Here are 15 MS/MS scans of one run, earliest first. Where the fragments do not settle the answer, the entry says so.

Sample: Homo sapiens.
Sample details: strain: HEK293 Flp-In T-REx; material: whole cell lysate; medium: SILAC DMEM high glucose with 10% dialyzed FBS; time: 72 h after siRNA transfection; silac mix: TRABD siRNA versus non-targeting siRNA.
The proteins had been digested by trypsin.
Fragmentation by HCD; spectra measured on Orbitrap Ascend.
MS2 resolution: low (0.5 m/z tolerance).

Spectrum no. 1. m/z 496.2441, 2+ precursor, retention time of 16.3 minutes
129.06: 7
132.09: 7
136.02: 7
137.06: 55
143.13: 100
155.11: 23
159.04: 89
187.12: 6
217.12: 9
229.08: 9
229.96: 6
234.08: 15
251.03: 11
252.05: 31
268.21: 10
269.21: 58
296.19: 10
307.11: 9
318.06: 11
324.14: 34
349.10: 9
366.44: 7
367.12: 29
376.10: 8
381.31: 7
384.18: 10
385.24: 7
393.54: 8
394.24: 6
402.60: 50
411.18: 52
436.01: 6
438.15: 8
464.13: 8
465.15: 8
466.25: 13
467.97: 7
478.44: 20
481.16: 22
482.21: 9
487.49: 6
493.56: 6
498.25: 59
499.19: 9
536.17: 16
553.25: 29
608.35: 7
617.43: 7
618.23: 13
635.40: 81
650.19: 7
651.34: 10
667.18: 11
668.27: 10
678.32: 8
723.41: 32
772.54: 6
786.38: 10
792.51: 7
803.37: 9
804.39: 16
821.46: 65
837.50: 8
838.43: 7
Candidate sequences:
1. GIWHNDNK[Label:13C(6)15N(2)] | confident
Calculated mass: 990.4763 Da | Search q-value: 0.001 | Stretches of unproven order: none
Peak labels: 143.13: a(2) | 155.11: y(1) | 159.04: Imm-W | 269.21: y(2) | 384.18: y(3) | 411.18: y(6) 2+ | 467.97: y(7) 2+ | 487.49: p-H2O 2+ | 498.25: y(4) | 499.19: y(4) 13C | 608.35: b(5) | 617.43: y(5)-H2O | 635.40: y(5) | 723.41: b(6) | 804.39: y(6)-NH3 | 821.46: y(6) | 837.50: b(7)

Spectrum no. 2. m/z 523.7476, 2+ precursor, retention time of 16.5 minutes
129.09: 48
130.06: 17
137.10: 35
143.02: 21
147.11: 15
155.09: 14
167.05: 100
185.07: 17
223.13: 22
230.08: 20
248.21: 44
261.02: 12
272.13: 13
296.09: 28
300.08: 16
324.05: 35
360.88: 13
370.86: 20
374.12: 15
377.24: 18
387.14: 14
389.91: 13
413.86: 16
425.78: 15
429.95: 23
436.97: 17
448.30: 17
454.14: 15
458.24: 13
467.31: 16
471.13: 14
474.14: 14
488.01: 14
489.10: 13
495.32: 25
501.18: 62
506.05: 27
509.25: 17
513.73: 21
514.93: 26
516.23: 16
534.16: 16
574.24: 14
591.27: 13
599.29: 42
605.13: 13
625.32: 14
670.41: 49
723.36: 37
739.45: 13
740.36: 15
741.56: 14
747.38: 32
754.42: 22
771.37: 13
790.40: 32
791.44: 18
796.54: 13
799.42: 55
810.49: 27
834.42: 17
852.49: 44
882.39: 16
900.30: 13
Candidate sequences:
1. H[Carbamidomethyl]EFQAETK | possible
2. [Carbamidomethyl]-HEFQAETK | possible
The fragments leave the site open.
Source protein: Heat shock protein 75 kDa, mitochondrial (TRAP1, Q12931)
Peak labels, taking the likeliest candidate: 129.09: y(1)-H2O | 147.11: y(1) | 167.05: a(1) | 248.21: y(2) | 296.09: a(2) | 324.05: b(2) | 377.24: y(3) | 448.30: y(4) | 471.13: b(3) | 514.93: p-H2O 2+ | 599.29: b(4) | 670.41: b(5) | 723.36: y(6) | 799.42: b(6) | 834.42: y(7)-H2O | 852.49: y(7) | 882.39: b(7)-H2O

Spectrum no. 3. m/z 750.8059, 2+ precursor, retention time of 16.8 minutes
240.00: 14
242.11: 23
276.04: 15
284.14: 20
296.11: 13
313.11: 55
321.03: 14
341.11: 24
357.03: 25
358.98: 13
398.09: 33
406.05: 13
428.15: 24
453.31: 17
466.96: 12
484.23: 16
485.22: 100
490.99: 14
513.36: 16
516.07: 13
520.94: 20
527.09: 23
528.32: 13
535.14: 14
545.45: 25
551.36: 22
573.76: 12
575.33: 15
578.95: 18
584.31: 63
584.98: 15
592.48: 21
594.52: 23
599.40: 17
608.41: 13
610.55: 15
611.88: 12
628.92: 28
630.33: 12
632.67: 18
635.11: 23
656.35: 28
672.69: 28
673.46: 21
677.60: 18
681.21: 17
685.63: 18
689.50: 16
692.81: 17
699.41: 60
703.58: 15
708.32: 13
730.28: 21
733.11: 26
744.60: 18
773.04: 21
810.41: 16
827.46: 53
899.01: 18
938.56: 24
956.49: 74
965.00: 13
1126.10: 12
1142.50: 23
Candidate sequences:
1. EGGDGEEQDVGDAGR[Label:13C(6)15N(4)] | confident
Calculated mass: 1499.6000 Da | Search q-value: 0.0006 | Source protein: Leucine-rich repeat-containing protein 47 (LRRC47, Q8N1G4) | Stretches of unproven order: E1-D4, G5-E6, G14-R15
Peak labels: 242.11: y(2) | 313.11: y(3) | 341.11: b(4)-H2O | 358.98: b(4) | 398.09: b(5)-H2O | 428.15: y(4) | 485.22: y(5) | 527.09: b(6)-H2O | 584.31: y(6) | 699.41: y(7) | 810.41: y(8)-NH3 | 827.46: y(8) | 956.49: y(9) | 1142.50: y(11)

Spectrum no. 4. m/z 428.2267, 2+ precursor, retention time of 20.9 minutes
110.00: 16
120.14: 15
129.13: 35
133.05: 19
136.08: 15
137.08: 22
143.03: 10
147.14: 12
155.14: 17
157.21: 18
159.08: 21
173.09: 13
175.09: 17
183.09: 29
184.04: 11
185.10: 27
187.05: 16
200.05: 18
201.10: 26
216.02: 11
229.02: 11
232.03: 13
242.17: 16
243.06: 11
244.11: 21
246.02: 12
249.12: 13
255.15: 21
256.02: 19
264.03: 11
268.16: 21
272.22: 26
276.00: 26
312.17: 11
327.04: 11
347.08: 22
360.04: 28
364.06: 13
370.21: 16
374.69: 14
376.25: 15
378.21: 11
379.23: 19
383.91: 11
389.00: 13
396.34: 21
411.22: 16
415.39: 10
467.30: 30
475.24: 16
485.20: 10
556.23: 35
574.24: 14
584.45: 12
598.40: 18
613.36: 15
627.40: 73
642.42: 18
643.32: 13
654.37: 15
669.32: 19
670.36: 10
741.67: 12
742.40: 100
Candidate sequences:
1. LDC[Carbamidomethyl]AQLK[Label:13C(6)15N(2)] | confident
Calculated mass: 854.4411 Da | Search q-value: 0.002 | Source protein: 2',3'-cyclic-nucleotide 3'-phosphodiesterase (CNP, P09543) | Stretches of unproven order: none
Peak labels: 155.14: y(1) | 201.10: a(2) | 268.16: y(2) | 379.23: y(3)-NH3 | 396.34: y(3) | 467.30: y(4) | 627.40: y(5) | 742.40: y(6)

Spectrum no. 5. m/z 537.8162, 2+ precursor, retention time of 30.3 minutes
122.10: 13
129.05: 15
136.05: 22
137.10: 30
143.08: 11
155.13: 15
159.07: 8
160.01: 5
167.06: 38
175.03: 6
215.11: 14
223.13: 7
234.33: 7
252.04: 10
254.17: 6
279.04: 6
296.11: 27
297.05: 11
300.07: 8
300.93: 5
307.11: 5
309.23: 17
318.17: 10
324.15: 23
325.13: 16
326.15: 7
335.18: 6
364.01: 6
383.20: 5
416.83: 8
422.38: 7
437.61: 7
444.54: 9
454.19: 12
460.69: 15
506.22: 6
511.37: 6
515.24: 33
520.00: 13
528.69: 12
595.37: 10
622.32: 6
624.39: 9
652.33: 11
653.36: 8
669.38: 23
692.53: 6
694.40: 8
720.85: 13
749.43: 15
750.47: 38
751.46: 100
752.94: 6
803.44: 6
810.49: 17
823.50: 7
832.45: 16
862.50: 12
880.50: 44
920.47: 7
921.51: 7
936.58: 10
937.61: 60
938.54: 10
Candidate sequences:
1. K[Label:13C(6)15N(2)]QWLQEVK[Label:13C(6)15N(2)] | probable
Calculated mass: 1073.6204 Da | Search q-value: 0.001 | Source protein: Aspartate aminotransferase, mitochondrial (GOT2, P00505) | Stretches of unproven order: K1-Q2
Peak labels: 137.10: y(1)-H2O | 155.13: y(1) | 159.07: Imm-W | 254.17: y(2) | 383.20: y(3) | 511.37: y(4) | 528.69: p-H2O 2+ | 624.39: y(5) | 692.53: b(5) | 803.44: b(6)-H2O | 810.49: y(6)

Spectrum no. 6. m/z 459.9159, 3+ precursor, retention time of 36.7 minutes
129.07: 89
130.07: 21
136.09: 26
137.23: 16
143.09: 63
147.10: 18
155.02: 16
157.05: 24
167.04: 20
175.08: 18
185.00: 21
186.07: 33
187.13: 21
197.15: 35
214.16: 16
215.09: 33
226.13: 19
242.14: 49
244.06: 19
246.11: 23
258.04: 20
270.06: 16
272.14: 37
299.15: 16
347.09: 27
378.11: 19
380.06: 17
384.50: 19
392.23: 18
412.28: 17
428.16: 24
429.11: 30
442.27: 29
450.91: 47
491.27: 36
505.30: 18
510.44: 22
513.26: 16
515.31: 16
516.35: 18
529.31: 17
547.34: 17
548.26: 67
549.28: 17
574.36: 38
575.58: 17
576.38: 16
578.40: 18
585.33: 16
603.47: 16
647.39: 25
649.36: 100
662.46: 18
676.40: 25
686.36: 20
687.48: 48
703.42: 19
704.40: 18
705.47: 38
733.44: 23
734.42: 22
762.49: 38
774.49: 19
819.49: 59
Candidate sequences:
1. GLLLTGHEDGTVR[Label:13C(6)15N(4)] | unlikely
Peak labels: 143.09: a(2) | 185.00: y(1) | 412.28: y(7) 2+ | 442.27: y(4) | 491.27: y(9) 2+ | 548.26: y(10) 2+ or b(11) 2+ | 686.36: y(6)

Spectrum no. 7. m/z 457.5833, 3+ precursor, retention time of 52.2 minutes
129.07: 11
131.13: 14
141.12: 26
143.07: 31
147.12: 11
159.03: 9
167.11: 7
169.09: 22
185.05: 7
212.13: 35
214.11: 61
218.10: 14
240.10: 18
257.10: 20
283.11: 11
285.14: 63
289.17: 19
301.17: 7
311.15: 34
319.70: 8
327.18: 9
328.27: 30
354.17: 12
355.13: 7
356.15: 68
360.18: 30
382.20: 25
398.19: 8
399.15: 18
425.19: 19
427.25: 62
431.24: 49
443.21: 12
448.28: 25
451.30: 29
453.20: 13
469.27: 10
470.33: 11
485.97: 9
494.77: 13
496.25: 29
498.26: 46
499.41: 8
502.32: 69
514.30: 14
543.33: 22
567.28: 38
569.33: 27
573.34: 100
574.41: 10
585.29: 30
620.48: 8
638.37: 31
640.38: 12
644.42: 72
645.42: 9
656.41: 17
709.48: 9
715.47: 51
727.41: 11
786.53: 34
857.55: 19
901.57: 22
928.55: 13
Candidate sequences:
1. K[Label:13C(6)15N(2)]SFVVSAASATER[Label:13C(6)15N(4)] | confident
Calculated mass: 1369.7320 Da | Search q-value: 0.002 | Source protein: Pleckstrin homology domain-containing family F member 1 (PLEKHF1, Q96S99) | Stretches of unproven order: K1-V4, S9-E12
Peak labels: 167.11: y(1)-H2O | 185.05: y(1) | 285.14: b(5) 2+ | 354.17: b(3)-NH3 | 398.19: y(3)-NH3 | 451.30: y(9) 2+ | 469.27: y(4)-NH3 | 470.33: b(4) | 569.33: b(5) | 573.34: y(5) | 644.42: y(6) | 645.42: y(6) 13C | 656.41: b(6) | 709.48: b(7)-H2O | 715.47: y(7) | 727.41: b(7) | 901.57: y(9)

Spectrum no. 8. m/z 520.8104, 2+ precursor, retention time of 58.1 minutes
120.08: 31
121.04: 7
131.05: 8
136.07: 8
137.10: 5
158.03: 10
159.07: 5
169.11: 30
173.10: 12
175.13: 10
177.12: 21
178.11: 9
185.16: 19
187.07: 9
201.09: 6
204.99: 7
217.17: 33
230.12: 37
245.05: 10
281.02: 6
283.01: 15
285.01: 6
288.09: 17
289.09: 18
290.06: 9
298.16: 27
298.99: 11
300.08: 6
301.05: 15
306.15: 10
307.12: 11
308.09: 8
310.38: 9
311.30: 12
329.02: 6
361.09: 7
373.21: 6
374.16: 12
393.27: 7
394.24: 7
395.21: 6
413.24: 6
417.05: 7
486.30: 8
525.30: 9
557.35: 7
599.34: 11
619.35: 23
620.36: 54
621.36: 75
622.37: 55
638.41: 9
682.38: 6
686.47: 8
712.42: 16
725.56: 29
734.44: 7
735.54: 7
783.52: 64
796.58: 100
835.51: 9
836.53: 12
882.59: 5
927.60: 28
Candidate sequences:
1. IMASLNLLR[Label:13C(6)15N(4)] | confident
Calculated mass: 1039.6088 Da | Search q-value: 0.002 | Source protein: Glomulin (GLMN, Q92990) | Stretches of unproven order: N6-L8
Peak labels: 185.16: y(1) | 217.17: a(2) | 245.05: b(2) | 288.09: a(3) | 298.16: b(3)-H2O or y(2) | 393.27: y(3)-H2O | 525.30: y(4) | 638.41: y(5) | 725.56: y(6) | 796.58: y(7) | 927.60: y(8)

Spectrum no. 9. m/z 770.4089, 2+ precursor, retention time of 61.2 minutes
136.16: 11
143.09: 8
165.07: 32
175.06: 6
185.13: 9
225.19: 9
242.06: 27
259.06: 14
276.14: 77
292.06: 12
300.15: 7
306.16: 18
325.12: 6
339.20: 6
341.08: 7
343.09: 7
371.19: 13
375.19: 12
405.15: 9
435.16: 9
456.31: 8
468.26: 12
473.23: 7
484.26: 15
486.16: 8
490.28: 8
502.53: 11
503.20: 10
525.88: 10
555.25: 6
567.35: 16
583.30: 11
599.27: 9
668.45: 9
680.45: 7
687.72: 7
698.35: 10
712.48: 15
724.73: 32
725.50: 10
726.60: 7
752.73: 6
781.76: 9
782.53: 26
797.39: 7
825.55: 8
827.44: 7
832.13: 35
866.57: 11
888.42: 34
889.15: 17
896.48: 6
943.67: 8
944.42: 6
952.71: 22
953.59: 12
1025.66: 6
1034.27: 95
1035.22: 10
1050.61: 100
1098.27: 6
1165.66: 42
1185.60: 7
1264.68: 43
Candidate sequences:
1. FQVDPSGEIVELAK[Label:13C(6)15N(2)] | confident
Calculated mass: 1538.8072 Da | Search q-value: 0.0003 | Source protein: MYG1 exonuclease (MYG1, Q9HB07) | Stretches of unproven order: F1-Q2, G7-E8, L12-K14
Peak labels: 259.06: b(2)-NH3 | 276.14: b(2) | 339.20: y(3) | 375.19: b(3) | 468.26: y(4) | 473.23: b(4)-NH3 | 490.28: b(4) | 525.88: y(10) 2+ | 567.35: y(5) | 583.30: y(11) 2+ | 680.45: y(6) | 866.57: y(8) | 953.59: y(9) | 1050.61: y(10) | 1165.66: y(11) | 1264.68: y(12)

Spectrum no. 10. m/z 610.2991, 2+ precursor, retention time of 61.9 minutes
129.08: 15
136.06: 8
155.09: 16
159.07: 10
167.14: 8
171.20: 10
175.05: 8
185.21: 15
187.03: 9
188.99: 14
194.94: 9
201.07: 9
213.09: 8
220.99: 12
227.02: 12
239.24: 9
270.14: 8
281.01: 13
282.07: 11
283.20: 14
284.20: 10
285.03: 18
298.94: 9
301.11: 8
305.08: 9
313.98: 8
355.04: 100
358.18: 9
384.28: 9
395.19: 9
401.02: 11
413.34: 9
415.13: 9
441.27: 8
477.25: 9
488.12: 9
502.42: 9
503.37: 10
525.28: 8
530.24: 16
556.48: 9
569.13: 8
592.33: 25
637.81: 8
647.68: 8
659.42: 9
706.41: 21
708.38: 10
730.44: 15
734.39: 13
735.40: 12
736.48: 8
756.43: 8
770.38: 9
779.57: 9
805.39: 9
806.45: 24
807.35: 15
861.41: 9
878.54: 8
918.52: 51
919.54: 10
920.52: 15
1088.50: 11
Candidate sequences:
1. MGIGMAEFLDK[Label:13C(6)15N(2)] | confident
Calculated mass: 1218.5868 Da | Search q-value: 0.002 | Source protein: Squalene synthase (FDFT1, P37268) | Stretches of unproven order: F8-L9
Peak labels: 155.09: y(1) | 188.99: b(2) | 270.14: y(2) | 530.24: y(4) | 659.42: y(5) | 730.44: y(6) | 861.41: y(7) | 918.52: y(8) | 919.54: y(8) 13C | 1088.50: y(10)

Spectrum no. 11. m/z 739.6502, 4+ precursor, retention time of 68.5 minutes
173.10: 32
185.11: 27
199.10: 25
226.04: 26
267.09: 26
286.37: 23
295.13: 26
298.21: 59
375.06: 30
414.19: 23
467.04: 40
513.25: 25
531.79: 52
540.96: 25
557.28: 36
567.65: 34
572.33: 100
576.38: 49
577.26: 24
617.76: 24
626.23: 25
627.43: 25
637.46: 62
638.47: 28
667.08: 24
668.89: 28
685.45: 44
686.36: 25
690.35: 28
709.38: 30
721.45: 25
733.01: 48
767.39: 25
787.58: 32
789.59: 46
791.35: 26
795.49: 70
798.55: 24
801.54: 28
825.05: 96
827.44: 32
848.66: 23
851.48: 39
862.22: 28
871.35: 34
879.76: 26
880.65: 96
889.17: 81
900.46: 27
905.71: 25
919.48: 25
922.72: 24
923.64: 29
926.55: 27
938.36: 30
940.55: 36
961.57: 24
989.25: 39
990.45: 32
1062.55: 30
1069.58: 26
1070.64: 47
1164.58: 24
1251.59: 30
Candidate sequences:
1. LSK[Label:13C(6)15N(2)]EETVLATVQALQTASHLSQQADLR[Label:13C(6)15N(4)] | confident
Calculated mass: 2954.5792 Da | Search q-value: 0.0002 | Source protein: Dolichyl-diphosphooligosaccharide--protein glycosyltransferase subunit 2 (RPN2, P04844) | Stretches of unproven order: L1-S2, K3-V7, L8-A9, Q12-A13, T16-A17, S18-H19, S21-A24
Peak labels: 173.10: a(2) | 185.11: y(1) | 298.21: y(2) | 414.19: y(7) 2+ | 540.96: b(10) 2+ | 626.23: y(17) 3+ | 668.89: y(12) 2+ | 690.35: b(13) 2+ | 721.45: y(20) 3+ | 733.01: y(13) 2+ | 789.59: y(14) 2+ | 795.49: b(7) | 801.54: b(15)-H2O 2+ | 825.05: y(15) 2+ or b(23) 3+ | 827.44: y(7) | 848.66: b(24) 3+ | 889.17: y(16) 2+ | 919.48: y(25) 3+ | 938.36: y(17) 2+ | 940.55: y(8) | 961.57: b(9)-H2O | 989.25: y(18) 2+ | 1062.55: b(10)-H2O | 1164.58: y(10)

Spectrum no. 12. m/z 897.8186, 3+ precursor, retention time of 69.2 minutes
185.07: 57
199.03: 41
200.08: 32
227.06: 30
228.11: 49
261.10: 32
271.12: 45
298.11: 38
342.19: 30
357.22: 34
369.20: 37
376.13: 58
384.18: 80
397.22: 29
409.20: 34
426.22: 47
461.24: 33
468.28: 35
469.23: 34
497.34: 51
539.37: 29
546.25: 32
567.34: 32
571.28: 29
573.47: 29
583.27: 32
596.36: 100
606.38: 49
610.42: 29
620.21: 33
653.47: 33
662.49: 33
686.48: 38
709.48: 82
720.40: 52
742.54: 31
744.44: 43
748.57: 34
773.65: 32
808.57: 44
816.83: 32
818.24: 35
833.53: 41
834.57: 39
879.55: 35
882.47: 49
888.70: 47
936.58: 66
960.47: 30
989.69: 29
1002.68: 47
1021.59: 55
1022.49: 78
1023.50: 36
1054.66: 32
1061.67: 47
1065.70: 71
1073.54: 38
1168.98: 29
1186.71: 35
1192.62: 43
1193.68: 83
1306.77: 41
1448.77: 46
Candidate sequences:
1. AAQLIGTC[Carbamidomethyl]SQNVAAIQEQVLGLGALR[Label:13C(6)15N(4)] | confident
Calculated mass: 2690.4413 Da | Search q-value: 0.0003 | Source protein: Hsp70-binding protein 1 (HSPBP1, Q9NZL4) | Stretches of unproven order: A1-Q3, G6-V12
Peak labels: 185.07: y(1) | 271.12: b(3) | 298.11: y(2) | 369.20: y(3) | 384.18: b(4) | 426.22: y(4) | 497.34: b(5) | 539.37: y(5) | 596.36: y(6) | 709.48: y(7) | 808.57: y(8) | 936.58: y(9) | 1065.70: y(10) | 1193.68: y(11) | 1306.77: y(12) | 1448.77: y(14)

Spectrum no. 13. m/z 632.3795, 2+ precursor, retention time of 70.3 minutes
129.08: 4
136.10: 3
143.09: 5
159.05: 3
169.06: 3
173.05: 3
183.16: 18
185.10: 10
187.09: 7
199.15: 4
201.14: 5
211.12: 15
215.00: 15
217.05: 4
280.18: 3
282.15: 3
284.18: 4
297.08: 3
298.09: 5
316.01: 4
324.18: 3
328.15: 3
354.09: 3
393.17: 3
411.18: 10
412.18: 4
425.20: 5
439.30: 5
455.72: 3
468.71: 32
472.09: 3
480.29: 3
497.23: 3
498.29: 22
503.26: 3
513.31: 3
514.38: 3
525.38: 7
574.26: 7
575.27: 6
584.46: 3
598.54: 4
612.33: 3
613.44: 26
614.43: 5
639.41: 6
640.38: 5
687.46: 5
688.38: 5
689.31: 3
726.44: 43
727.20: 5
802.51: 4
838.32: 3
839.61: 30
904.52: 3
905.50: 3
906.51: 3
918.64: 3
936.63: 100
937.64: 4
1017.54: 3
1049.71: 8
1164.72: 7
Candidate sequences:
1. VDLPLIDSLIR[Label:13C(6)15N(4)] | confident
Calculated mass: 1262.7474 Da | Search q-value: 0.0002 | Source protein: Protein SAAL1 (SAAL1, Q96ER3) | Stretches of unproven order: none
Peak labels: 185.10: y(1) | 187.09: a(2) | 215.00: b(2) | 280.18: y(2)-H2O | 328.15: b(3) | 411.18: y(3) | 412.18: y(3) 13C | 425.20: b(4) | 468.71: y(8) 2+ | 480.29: y(4)-H2O | 498.29: y(4) | 525.38: y(9) 2+ | 613.44: y(5) | 614.43: y(5) 13C | 726.44: y(6) | 839.61: y(7) | 918.64: y(8)-H2O | 936.63: y(8) | 937.64: y(8) 13C | 1049.71: y(9) | 1164.72: y(10)

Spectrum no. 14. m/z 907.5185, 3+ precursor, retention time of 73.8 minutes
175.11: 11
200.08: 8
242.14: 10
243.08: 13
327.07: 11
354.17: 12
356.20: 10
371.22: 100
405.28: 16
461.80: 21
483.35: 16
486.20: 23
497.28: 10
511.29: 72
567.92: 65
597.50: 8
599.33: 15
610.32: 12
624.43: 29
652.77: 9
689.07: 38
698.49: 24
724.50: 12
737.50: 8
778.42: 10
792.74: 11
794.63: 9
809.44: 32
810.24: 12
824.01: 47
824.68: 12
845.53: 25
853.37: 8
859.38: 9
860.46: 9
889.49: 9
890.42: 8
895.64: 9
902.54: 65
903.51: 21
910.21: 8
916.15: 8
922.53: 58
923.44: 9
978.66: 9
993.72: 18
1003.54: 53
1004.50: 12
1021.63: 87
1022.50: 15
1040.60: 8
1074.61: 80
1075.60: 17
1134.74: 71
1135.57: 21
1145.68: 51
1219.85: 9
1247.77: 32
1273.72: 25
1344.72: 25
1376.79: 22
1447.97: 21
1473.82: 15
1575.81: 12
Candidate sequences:
1. [Carbamidomethyl]-GVLRPGTALVLLEAQAATGFVIDPVR | possible
Peak labels: 175.11: y(1) | 242.14: b(4) 2+ | 327.07: b(3) | 354.17: y(3)-NH3 | 371.22: y(3) | 405.28: b(8) 2+ | 461.80: b(9) 2+ | 483.35: b(4) | 486.20: y(4) | 511.29: b(10) 2+ | 567.92: b(11) 2+ | 599.33: y(5) | 624.43: b(12) 2+ | 689.07: b(13) 2+ | 698.49: y(6) | 724.50: b(14) 2+ | 737.50: y(14) 2+ | 809.44: b(8) | 824.01: b(16) 2+ | 845.53: y(7) | 859.38: b(17) 2+ | 902.54: y(8) | 903.51: y(8) 13C | 910.21: b(18) 2+ | 922.53: b(9) | 923.44: b(9) 13C | 1003.54: y(9) | 1004.50: y(9) 13C | 1021.63: b(10) | 1022.50: b(10) 13C | 1074.61: y(10) | 1075.60: y(10) 13C | 1134.74: b(11) | 1135.57: b(11) 13C | 1145.68: y(11) | 1247.77: b(12) | 1273.72: y(12) | 1344.72: y(13) | 1376.79: b(13) | 1447.97: b(14) | 1473.82: y(14) | 1575.81: b(15)

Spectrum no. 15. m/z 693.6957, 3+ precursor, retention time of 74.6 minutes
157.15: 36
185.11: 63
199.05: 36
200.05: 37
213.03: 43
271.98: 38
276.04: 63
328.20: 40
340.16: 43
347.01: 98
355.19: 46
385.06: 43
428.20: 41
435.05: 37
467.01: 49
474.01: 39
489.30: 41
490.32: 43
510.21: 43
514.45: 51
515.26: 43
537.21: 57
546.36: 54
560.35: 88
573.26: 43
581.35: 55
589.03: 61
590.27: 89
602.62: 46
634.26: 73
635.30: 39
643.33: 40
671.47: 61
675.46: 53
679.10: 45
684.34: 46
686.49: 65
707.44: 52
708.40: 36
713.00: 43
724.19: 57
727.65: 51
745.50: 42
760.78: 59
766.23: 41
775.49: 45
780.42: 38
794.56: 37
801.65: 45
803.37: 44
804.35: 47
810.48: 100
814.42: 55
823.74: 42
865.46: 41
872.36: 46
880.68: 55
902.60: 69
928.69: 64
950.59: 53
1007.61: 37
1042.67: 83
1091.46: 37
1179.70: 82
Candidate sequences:
1. C[Carbamidomethyl]DAIVDLIHDIQIVSTTR[Label:13C(6)15N(4)] | confident
Calculated mass: 2078.0706 Da | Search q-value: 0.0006 | Source protein: Nuclear pore membrane glycoprotein 210 (NUP210, Q8TEM1) | Stretches of unproven order: C1-D2, D6-I8, D10-I11, S15-T17
Peak labels: 185.11: y(1) | 276.04: b(2) | 347.01: b(3) | 474.01: y(4) | 573.26: y(5) | 590.27: y(10) 2+ | 686.49: y(6) | 760.78: y(13) 2+ | 803.37: b(14) 2+ | 810.48: y(14) 2+ | 814.42: y(7) | 902.60: y(16) 2+ | 1042.67: y(9) | 1179.70: y(10)